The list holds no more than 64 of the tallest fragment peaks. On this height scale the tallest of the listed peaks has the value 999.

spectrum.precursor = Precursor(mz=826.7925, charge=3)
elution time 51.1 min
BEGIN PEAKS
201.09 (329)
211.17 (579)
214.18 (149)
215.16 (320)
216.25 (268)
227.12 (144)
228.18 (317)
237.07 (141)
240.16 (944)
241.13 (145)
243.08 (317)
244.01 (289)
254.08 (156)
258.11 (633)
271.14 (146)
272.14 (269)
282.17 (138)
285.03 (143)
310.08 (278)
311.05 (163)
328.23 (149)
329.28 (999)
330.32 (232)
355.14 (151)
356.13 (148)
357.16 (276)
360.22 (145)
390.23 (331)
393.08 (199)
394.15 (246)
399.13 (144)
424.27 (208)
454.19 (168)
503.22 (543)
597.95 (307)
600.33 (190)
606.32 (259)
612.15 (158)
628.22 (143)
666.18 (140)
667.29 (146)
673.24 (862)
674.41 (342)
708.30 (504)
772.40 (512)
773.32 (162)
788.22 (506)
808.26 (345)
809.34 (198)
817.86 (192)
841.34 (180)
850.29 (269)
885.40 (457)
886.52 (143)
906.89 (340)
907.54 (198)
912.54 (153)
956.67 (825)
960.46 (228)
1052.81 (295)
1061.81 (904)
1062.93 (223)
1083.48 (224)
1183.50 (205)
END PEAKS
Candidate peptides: {"ISGVPIVNNEEDQK[+70.0419]LVGIITNR": "likely, 75%", "anything else": "unlikely, 25%"}
Fragment annotation:
b2 201.09
b3 258.11
y2-H2O 271.14
b4 357.16
y3 390.23
b5 454.19
y4 503.22
y10++ 606.32
y6 673.24
y6 iso1 674.41
y18+++ 708.30
y7 772.40
y7 iso1 773.32
y14++ 850.29
y8 885.40
y8 iso1 886.52
y15++ 906.89
y16++ 956.67
y18++ 1061.81
y21++ 1183.50

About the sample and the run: The sample comes from Bacillus subtilis subsp. subtilis NCIB 3610 = ATCC 6051 = DSM 10. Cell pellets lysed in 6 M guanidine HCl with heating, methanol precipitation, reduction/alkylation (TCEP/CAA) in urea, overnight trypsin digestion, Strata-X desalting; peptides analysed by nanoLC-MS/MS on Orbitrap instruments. The sample: strain: NCIB 3610; material: pellicle biofilm cells; time: 32 h. Proteins were proteolysed with trypsin. MS2 fragmentation method: HCD. Fragment tolerance: 0.5 m/z.